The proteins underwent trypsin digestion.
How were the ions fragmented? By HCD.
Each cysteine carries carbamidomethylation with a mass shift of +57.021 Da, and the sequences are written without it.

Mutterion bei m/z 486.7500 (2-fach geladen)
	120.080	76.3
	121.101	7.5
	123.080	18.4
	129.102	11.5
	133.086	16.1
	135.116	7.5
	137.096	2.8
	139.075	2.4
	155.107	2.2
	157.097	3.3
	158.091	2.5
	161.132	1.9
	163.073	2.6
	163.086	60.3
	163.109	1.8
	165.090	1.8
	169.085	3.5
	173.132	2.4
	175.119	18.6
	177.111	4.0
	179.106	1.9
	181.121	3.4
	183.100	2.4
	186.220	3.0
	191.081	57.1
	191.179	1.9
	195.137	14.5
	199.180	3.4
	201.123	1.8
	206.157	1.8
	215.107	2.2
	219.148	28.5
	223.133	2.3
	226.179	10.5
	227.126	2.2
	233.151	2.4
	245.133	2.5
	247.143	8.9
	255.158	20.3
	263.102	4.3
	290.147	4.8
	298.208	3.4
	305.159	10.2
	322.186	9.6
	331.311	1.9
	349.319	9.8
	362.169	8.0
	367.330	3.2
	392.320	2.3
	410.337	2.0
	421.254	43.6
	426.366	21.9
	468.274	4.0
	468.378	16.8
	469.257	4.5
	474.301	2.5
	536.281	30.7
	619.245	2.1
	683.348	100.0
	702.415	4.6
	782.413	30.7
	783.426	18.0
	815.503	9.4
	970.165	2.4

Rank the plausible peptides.
[+43.0058]-FVFDVFR (prob. 0.99)

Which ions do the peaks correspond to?
y5: 683.35
immonium F: 120.08
a1: 163.09
b1: 191.08
y3: 421.25
y4: 536.28
y6: 782.41
internal VF-CO: 219.15
y1: 175.12
y2-NH3: 305.16
y2: 322.19
internal VF: 247.14
internal VFD: 362.17
b2: 290.15
internal FD: 263.10
y1-NH3: 158.09

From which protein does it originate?
UDP-N-acetylhexosamine pyrophosphorylase-like protein 1 (UAP1L1, Q3KQV9), residues 384 to 390.

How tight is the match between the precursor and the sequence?
From the calculated m/z, 486.7505, an error of -1.1 ppm follows.

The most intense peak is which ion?
Identity of m/z 683.348: y5 - the last 5 residues (FDVFR), charge 1+.

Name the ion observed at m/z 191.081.
The ion b1 accounts for m/z 191.081: the first residue (F), charge 1+.